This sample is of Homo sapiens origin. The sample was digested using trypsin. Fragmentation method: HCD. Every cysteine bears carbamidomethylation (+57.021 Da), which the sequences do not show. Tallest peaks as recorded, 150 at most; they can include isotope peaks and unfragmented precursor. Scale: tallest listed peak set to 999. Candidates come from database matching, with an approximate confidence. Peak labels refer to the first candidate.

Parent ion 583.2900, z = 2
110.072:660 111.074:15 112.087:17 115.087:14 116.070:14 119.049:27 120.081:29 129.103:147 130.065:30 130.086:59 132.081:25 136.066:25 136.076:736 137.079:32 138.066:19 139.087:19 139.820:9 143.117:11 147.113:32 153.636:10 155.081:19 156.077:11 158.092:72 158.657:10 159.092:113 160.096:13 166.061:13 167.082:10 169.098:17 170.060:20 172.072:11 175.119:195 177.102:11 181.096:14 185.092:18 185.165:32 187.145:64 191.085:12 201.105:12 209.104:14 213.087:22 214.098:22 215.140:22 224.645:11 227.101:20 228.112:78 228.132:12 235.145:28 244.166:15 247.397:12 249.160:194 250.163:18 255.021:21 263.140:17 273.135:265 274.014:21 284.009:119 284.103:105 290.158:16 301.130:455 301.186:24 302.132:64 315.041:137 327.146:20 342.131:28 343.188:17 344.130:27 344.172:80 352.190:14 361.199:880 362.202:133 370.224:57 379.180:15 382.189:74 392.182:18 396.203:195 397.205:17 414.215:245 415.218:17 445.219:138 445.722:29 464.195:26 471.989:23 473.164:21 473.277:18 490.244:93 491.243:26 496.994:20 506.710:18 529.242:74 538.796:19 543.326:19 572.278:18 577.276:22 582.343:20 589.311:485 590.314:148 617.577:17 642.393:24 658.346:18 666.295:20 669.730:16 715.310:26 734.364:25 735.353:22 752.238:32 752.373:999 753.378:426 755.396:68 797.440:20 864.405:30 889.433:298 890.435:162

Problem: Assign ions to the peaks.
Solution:
immonium H	110.07
immonium H iso1	111.07
immonium R-NH3	112.09
immonium Y	136.08
immonium Y iso1	137.08
y1-NH3	158.09
immonium W	159.09
immonium W iso1	160.10
y1	175.12
internal-YV-CO	235.15
a2	249.16
a2 iso1	250.16
internal-YV	263.14
internal-YH-CO	273.14
internal-YH	301.13
internal-YH iso1	302.13
y2-H2O	343.19
y2-NH3	344.17
y2	361.20
y2 iso1	362.20
internal-YVE	392.18
b3-H2O	396.20
b3-H2O iso1	397.21
b3	414.22
b3 iso1	415.22
y6^2	445.22
y6^2 iso1	445.72
internal-YHY	464.20
y3	490.24
y3 iso1	491.24
internal-HYVE	529.24
y4-NH3	572.28
b4	577.28
y4	589.31
y4 iso1	590.31
y5-H2O	734.36
y5-NH3	735.35
y5	752.37
y5 iso1	753.38
y6	889.43
y6 iso1	890.44

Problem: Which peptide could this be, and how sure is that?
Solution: LYHYVEWR, probability 90%

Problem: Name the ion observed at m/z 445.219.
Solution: m/z 445.219 = y6^2; the last 6 residues (HYVEWR), charge 2+.

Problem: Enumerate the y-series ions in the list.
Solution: y1, y2, y3, y4, y5 and y6.